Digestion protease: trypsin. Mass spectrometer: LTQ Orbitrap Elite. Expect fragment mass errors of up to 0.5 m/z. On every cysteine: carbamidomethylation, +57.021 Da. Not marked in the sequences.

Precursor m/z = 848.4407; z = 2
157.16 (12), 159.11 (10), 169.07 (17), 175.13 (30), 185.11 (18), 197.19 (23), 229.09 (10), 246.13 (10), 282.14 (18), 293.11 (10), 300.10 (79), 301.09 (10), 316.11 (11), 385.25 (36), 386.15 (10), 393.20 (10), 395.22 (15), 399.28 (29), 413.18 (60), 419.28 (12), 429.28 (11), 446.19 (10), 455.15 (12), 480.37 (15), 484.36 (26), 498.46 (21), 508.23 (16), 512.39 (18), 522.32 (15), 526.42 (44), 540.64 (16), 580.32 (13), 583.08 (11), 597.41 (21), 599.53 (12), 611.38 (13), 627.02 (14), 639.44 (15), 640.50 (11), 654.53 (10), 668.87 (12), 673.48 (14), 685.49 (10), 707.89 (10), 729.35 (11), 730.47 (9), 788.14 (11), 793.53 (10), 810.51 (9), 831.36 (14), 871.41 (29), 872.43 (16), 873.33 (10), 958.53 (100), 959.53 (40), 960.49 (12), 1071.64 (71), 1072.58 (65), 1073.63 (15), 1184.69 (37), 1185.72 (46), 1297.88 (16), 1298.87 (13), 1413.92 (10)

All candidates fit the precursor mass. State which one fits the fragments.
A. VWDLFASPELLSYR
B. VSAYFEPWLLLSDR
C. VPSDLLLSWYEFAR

Option C. A count of matched b and y ions gives 1 for A, 1 for B and 13 for C.

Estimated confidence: very strong
Peak assignments:
- 157.16: y1-H2O
- 159.11: Imm-W
- 175.13: y1
- 197.19: b2
- 246.13: y2
- 393.20: y3
- 399.28: b4
- 484.36: a5
- 512.39: b5
- 522.32: y4
- 597.41: a6
- 685.49: y5
- 871.41: y6
- 872.43: y6 iso1
- 958.53: y7
- 959.53: y7 iso1
- 1071.64: y8
- 1184.69: y9
- 1297.88: y10
- 1298.87: y10 iso1